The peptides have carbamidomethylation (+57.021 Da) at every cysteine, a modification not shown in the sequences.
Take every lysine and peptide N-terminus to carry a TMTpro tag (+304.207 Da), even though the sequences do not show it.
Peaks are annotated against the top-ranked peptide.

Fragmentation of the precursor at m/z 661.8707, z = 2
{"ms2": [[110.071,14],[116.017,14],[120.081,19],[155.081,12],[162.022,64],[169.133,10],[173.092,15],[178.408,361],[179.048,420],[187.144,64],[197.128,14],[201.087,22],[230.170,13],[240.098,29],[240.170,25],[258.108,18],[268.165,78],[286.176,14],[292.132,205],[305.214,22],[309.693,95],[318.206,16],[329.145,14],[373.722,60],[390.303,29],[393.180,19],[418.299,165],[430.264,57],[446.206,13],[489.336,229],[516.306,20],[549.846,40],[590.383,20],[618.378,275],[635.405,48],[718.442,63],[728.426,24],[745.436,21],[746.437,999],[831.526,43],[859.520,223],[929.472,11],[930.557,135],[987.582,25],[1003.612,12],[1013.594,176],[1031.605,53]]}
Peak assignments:
179.05 y1+
292.13 y2+
393.18 y3+
418.30 b1+
489.34 b2+
618.38 b3+
746.44 b4+
859.52 b5+
930.56 b6+
1031.61 b7+
446.21 y4-H2O+
728.43 b4-H2O+
1013.59 b7-H2O+
390.30 a1+
590.38 a3+
718.44 a4+
831.53 a5+
1003.61 a7+
155.08 int. AT-H2O
173.09 int. AT
201.09 int. AE
240.10 int. EQ-H2O
258.11 int. EQ
268.17 int. IAT-H2O
286.18 int. IAT
329.15 int. AEQ
305.21 tag ion
Best match: LAEQIATLC
Confidence: almost certain, 99%
Molecular formula: C51[13C]7H100N12[15N]2O18S
Monoisotopic mass: 1321.7236 Da
Error: +2.4 ppm
Backbone bonds with an ion: 8 of 8
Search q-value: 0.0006
Source protein: Syntaxin-binding protein 1 (STXBP1, P61764)
Protein positions: 172-180
Precursor neutral mass: 1321.727 Da
Residues the ladder does not order: none

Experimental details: Sample from Homo sapiens. Protein digestion was performed with trypsin. The mass spectrometer used was Orbitrap Fusion Lumos, with HCD as the fragmentation method.